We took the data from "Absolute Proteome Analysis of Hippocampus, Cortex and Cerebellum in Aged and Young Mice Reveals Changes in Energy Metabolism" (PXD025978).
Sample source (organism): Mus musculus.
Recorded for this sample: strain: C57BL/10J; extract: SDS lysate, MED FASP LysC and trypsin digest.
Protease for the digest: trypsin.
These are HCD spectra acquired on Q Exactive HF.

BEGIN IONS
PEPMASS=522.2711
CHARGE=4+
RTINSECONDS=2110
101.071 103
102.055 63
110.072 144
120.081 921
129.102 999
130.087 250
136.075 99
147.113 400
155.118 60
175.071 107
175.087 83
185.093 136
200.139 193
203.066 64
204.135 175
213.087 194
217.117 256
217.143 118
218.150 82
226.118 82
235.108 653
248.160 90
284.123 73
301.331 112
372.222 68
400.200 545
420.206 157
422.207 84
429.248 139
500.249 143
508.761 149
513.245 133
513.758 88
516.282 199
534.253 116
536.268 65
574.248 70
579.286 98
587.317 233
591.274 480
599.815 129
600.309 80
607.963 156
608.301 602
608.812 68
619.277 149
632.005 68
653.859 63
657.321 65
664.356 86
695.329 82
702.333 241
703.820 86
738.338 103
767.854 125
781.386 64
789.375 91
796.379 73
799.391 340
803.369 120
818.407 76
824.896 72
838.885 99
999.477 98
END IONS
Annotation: 101.071 is imm(Q), 102.055 is imm(E), 110.072 is imm(H), 129.102 is y1-H2O, 130.087 is y1-NH3, 147.113 is y1, 200.139 is b2, 284.123 is int. APD, 372.222 is y3, 400.200 is y8++, 429.248 is y4, 500.249 is b10-NH3++, 508.761 is b10++, 516.282 is y5, 587.317 is y6, 599.815 is b12-H2O++, 600.309 is b12-NH3++, 608.812 is b12++, 619.277 is int. PSPEHA, 702.333 is y7, 781.386 is y8-H2O, 799.391 is y8, 818.407 is b8, 999.477 is b10-NH3
Best candidate: AKPSPEHAPTISAPDASGPQK
P(correct): 0.99
PTMs: none | Chemical formula: C90H144N26O31 | Theoretical neutral mass: 2085.0491 Da | Share of listed intensity explained: 44% | Bond coverage: 11 of 20 | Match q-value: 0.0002 | Neutral mass: 2085.055 Da | Order not shown by the fragments: A1-K2, P3-A8, P9-T10, I11-S12, P19-Q20